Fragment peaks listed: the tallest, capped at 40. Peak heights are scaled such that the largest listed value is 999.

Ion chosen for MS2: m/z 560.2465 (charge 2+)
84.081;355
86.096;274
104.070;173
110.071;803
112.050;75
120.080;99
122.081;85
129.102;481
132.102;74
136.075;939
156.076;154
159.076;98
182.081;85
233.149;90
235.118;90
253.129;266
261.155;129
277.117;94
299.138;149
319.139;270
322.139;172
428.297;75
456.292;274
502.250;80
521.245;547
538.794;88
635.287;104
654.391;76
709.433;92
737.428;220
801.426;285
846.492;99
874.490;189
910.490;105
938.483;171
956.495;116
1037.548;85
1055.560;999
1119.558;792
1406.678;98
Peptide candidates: {"SAYYNPGNPH": "99%"}
Modifications: none
Intensity explained: 34%
Protein: WW domain-binding protein 2 (WBP2, Q969T9)
Location: 229-238
Organism: Homo sapiens
Observed mass: 1118.478 Da
Annotated peaks:
  136.075 imm Y
  110.071 imm H
  521.245 y5
  253.129 y2
  322.139 b3
  156.076 y1
  635.287 y6
  159.076 b2
  235.118 y2-H2O

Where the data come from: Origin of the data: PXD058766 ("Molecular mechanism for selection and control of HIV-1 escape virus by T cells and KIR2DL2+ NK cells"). Organisms in this study: Homo sapiens and Human immunodeficiency virus 1. Experimental condition: strain: CD4.221-C*12:02; material: B lymphoblastoid cells; treatment: HIV-1 NL4-3 infection; genotype: virus wild type; time: 3 days post infection; extract: HLA class I peptides (W6/32 immunoprecipitation); fraction: odd fraction pool. Digestion protocol: none (no protease). Source instrument: Q Exactive HF.